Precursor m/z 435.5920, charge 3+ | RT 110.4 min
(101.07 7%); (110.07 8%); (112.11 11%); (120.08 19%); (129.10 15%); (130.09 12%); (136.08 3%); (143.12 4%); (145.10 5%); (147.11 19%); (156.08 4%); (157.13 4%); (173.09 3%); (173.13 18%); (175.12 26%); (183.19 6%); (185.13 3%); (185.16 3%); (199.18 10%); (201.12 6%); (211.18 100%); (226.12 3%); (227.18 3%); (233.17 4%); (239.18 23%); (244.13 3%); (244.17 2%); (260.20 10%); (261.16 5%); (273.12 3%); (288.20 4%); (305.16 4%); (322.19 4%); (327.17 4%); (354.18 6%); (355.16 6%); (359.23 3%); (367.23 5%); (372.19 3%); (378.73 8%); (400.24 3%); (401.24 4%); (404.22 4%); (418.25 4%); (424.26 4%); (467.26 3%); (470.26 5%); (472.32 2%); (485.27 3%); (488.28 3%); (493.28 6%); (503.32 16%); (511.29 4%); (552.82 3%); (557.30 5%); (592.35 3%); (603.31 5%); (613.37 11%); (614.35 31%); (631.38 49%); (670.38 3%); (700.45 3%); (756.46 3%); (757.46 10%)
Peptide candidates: {"TVLALHISPPEK": 0.85}
Mass error: +3.2 ppm
Matched intensity: 18%
Cleavages seen: 6 of 11
Precursor neutral mass: 1303.754 Da
Fragment assignments:
Imm-H	110.07
y1-H2O	129.10
y1-NH3	130.09
y1	147.11
a2	173.13
b2	201.12
b4-H2O	367.23
y7++	404.22
y4	470.26
y10++	552.82
y5	557.30
y6	670.38

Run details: Experimental condition: organism: Gallus gallus; fraction: high-pH fraction 7. Peptides were produced with trypsin as the protease. Spectra were recorded on Q Exactive using HCD fragmentation.